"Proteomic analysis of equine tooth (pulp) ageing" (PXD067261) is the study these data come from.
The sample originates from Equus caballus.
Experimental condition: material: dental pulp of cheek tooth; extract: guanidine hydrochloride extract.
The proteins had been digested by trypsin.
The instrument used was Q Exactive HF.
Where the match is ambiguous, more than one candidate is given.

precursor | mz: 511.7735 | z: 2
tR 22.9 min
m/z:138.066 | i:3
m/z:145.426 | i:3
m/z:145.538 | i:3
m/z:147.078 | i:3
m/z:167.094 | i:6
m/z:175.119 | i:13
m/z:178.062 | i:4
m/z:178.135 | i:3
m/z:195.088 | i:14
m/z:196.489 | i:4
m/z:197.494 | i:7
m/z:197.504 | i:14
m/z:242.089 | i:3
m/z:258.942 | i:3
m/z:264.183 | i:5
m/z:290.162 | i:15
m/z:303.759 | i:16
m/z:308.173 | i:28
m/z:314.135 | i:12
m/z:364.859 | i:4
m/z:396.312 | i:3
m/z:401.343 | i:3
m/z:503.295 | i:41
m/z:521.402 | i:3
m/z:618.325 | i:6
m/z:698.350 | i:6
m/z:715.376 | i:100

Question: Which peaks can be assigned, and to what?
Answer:
- 175.119: y(1) +R
- 503.295: y(4) +TLN
- 618.325: y(5) +D
- 715.376: y(6) +P
- 308.173: b(3) +LGH
- 698.350: y(6)-NH3
- 290.162: b(3)-H2O
- 167.094: internal GH-CO
- 195.088: internal GH
- 314.135: internal PDT

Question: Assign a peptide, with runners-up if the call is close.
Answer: LGHPDTLNR
Confidence: near certain

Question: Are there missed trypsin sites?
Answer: None.

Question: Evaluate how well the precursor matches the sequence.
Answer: The m/z calculates to 511.7725, so the error is +1.9 ppm.